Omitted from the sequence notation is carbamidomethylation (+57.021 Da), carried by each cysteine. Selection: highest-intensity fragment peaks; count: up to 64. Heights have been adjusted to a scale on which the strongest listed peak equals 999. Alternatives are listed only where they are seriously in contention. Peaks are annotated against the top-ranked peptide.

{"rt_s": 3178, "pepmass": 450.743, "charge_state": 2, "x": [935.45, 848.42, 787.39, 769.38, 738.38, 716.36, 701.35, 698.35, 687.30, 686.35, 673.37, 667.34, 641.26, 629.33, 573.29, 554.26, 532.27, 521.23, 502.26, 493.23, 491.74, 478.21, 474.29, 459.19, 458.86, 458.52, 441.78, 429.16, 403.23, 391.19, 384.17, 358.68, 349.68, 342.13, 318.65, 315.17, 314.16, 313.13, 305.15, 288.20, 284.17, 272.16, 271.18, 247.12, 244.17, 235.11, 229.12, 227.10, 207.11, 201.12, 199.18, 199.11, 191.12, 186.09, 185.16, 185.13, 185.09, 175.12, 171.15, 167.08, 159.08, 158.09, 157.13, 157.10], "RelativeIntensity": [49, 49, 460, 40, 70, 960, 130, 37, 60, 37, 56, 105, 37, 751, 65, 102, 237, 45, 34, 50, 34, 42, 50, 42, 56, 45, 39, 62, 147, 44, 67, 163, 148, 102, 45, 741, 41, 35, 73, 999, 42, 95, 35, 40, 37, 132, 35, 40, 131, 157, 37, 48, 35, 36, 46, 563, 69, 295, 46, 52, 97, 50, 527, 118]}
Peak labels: 175.12 (y1), 288.20 (y2), 403.23 (y3), 532.27 (y4), 629.33 (y5), 315.17 (y5²⁺), 716.36 (y6), 358.68 (y6²⁺), 787.39 (y7), 185.13 (b2), 272.16 (b3), 158.09 (y1-NH3), 271.18 (y2-NH3), 698.35 (y6-H2O), 349.68 (y6-H2O²⁺), 769.38 (y7-H2O), 157.13 (a2), 244.17 (a3), 157.10 (int(SP-CO)), 159.08 (int(AS)), 167.08 (int(SP-H2O)), 185.09 (int(SP)), 199.11 (int(PE-CO)), 201.12 (int(DI-CO)), 227.10 (int(PE)), 229.12 (int(DI)), 342.13 (int(PED)), 429.16 (int(SPED))
First choice: LASPEDIR
Reliability: very strong
Alternative assignments: none
Modifications: none | Chemical formula: C38H65N11O14 | Theoretical neutral mass: 899.4712 Da | Cleavages seen: 7 of 7 | Neutral mass: 899.471 Da | Termini: one end was not made by the enzyme | Order not shown by the fragments: none

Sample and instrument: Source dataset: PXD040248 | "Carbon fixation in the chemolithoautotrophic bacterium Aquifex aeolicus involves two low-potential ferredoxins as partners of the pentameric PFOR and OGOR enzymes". Sampled organism(s): Aquifex aeolicus. The sample: strain: VF5; material: cells; medium: SME mineral medium with thiosulfate under H2/CO2; time: late exponential phase; extract: total protein extract (5% SDS), S-Trap digestion. Enzyme: trypsin. Spectra from Q Exactive, fragmentation method HCD.